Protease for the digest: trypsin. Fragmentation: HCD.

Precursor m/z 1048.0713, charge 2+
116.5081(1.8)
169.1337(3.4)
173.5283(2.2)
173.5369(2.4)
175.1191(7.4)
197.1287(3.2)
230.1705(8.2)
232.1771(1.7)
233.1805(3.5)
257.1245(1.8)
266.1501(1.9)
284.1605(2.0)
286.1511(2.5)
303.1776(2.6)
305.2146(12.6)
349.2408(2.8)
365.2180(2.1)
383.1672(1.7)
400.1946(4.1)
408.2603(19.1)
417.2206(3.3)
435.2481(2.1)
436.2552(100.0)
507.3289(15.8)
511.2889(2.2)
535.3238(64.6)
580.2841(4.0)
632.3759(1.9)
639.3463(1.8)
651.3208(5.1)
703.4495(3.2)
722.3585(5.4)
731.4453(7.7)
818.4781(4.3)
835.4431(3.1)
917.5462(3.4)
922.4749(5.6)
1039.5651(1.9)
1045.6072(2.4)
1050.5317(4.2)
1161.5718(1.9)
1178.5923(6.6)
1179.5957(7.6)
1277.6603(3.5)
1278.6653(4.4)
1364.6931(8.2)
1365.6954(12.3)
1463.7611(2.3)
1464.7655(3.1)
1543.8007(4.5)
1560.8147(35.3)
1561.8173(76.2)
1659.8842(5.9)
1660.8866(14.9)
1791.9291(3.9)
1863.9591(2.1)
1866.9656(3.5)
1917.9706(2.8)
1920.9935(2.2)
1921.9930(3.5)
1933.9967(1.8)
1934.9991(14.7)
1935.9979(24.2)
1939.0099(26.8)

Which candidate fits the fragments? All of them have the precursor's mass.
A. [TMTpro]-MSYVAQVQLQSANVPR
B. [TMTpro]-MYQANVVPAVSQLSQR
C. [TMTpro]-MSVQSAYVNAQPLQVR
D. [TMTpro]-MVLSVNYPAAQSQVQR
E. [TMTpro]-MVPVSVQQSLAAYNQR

Select E ([TMTpro]-MVPVSVQQSLAAYNQR).

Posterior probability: 0.99
Peak labels:
internal VP-CO 169.13
y1 175.12
internal VP 197.13
internal QQ 257.12
internal PVS-H2O 266.15
internal PVS 284.16
y2-NH3 286.15
y2 303.18
whole tag 305.21
y3-NH3 400.19
a1 408.26
y3 417.22
b1 436.26
a2 507.33
internal PVSVQ 511.29
b2 535.32
y4 580.28
b3 632.38
internal PVSVQQ 639.35
y5 651.32
a4 703.45
y6 722.36
b4 731.45
b5 818.48
y7 835.44
b6 917.55
y8 922.47
prec-NH3(2+) 1039.57
b7 1045.61
y9 1050.53
y10-NH3 1161.57
y10 1178.59
y10 iso1 1179.60
y11 1277.66
y11 iso1 1278.67
y12 1364.69
y12 iso1 1365.70
y13 1463.76
y13 iso1 1464.77
y14-NH3 1543.80
y14 1560.81
y15 1659.88